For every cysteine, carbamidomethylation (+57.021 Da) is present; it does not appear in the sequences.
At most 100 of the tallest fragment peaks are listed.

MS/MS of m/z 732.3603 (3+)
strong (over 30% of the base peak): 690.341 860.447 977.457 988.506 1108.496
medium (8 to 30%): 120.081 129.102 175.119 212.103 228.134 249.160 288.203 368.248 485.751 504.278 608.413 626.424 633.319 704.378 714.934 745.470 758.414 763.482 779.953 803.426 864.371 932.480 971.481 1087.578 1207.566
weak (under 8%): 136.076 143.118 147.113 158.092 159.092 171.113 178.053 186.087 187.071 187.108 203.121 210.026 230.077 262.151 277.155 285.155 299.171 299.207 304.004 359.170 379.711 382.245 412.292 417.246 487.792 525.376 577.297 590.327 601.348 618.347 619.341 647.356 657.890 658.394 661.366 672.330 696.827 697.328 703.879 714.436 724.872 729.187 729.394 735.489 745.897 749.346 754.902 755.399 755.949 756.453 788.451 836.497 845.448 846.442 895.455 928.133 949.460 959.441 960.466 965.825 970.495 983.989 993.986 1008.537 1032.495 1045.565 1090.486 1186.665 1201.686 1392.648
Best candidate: KSVFDGDDLMVQGLGESELR
ID confidence: high, 99%
PTMs: none; Theoretical neutral mass: 2194.0576 Da; Precursor error: +0.7 ppm; Explained intensity: 62%; Bond coverage: 14 of 19; Protein match: NACHT, LRR and PYD domains-containing protein 5 (NLRP5, P59047); Location: 543-562; Organism: Homo sapiens; Stretches of unproven order: K1-D5, G6-D7
Assignments: immonium F 120.08 | int(GL-CO) 143.12 | y1-NH3 158.09 | int(GL) 171.11 | y1 175.12 | int(QG) 186.09 | int(GE) 187.07 | int(SV) 187.11 | int(VQ) 228.13 | int(VQG) 285.16 | y2 288.20 | int(QGL) 299.17 | y3 417.25 | y9-H2O^2+ 485.75 | y4 504.28 | b5 577.30 | y5 633.32 | y6-H2O 672.33 | y6 690.34 | b13^2+ 696.83 | b13^2+ M+1 697.33 | b7 749.35 | y7 803.43 | y8 860.45 | b8 864.37 | a9 949.46 | b9-H2O 959.44 | y9-H2O 970.50 | y9-NH3 971.48 | b9 977.46 | y9 988.51 | y10 1087.58 | b10-H2O 1090.49 | b10 1108.50 | b11 1207.57 | b13 1392.65

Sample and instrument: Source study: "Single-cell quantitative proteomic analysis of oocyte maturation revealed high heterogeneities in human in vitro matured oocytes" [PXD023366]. The sample originates from Homo sapiens. The sample: material: oocyte (single cell); time: metaphase II; treatment: in vitro maturation. enzyme=trypsin. Fragmentation was carried out by HCD, with Q Exactive HF as the instrument.